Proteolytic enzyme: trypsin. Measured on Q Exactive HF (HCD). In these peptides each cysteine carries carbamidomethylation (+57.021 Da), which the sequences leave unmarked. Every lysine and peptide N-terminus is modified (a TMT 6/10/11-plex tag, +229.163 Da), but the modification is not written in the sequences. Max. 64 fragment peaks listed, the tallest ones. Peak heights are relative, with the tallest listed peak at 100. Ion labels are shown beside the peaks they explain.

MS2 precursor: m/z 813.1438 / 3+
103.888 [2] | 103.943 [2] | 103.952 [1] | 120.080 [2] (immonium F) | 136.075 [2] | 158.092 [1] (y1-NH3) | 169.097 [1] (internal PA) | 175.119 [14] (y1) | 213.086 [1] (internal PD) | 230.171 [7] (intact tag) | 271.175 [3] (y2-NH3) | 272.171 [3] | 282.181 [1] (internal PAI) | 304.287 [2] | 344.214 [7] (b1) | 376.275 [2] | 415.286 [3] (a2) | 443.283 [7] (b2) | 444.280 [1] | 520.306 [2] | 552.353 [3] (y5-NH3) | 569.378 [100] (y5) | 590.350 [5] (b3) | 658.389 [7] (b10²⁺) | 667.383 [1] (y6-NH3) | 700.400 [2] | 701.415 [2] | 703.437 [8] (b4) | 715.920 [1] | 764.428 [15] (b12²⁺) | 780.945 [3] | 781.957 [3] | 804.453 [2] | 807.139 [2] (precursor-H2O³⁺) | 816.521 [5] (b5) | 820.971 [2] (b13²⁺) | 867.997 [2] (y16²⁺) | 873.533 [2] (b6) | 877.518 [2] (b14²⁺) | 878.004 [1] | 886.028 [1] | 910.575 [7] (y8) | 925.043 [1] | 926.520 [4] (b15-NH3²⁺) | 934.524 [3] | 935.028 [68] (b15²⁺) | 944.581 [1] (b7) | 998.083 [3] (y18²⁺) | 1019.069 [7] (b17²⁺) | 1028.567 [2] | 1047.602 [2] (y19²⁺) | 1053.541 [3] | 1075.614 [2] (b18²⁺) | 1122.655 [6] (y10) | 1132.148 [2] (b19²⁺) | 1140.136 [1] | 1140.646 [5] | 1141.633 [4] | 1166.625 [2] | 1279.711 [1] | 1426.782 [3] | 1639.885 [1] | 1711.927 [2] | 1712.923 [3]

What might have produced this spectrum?
1. NVFIIGATNRPDIIDPAILR - 99%